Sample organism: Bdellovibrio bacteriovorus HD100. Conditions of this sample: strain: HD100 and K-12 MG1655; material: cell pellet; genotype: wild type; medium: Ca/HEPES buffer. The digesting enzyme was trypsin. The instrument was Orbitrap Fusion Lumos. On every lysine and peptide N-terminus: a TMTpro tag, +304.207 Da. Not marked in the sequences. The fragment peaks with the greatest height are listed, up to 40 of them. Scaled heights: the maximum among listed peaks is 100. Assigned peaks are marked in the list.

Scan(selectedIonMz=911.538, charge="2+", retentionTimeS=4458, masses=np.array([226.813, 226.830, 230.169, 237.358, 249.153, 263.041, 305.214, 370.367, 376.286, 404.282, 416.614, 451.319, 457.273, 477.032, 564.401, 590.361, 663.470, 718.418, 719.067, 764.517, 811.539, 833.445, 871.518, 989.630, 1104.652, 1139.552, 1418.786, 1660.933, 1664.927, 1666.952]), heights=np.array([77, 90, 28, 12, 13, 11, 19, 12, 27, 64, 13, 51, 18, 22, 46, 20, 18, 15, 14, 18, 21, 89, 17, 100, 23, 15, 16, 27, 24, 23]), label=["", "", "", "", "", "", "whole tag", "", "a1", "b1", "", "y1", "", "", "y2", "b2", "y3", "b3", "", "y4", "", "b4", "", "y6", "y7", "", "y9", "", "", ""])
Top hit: VWQDPQTVLK
Estimated probability: 99%
Molecular formula: C72[13C]14H138N16[15N]4O22; Monoisotopic mass: 1821.0646 Da; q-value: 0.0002; Source protein: Poly A polymerase (Bd1820, Q6MM27); Position in protein: 288-297; Organism: Bdellovibrio bacteriovorus; Neutral mass: 1821.061 Da; Order taken from the database: P5-Q6